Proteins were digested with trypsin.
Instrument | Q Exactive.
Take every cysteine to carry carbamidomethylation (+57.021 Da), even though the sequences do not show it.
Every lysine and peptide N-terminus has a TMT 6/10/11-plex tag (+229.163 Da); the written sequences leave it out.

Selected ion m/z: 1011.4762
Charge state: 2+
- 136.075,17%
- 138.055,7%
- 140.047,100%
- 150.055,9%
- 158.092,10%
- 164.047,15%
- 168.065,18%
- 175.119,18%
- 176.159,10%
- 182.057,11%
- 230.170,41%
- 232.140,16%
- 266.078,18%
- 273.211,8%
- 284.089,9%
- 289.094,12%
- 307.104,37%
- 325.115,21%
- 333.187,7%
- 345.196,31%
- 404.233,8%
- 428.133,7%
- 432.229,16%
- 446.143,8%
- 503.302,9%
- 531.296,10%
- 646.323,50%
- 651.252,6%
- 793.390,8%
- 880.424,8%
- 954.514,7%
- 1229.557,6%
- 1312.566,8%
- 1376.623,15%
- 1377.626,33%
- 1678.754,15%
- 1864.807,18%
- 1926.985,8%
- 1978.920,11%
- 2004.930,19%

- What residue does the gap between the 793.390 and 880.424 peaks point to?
  The gap is 87.034, which matches serine (S), residue mass 87.032.

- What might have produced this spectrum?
  DSVDFSCSQGYTLTGR
Posterior probability: 0.99

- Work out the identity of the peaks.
  175.119 (y1), 232.140 (y2), 333.187 (y3), 1229.557 (y11), 1376.623 (y12), 345.196 (b1), 432.229 (b2), 531.296 (b3), 646.323 (b4), 793.390 (b5), 880.424 (b6), 1312.566 (b10), 158.092 (y1-NH3), 404.233 (a2), 503.302 (a3), 136.075 (imm(Y)), 230.170 (intact tag)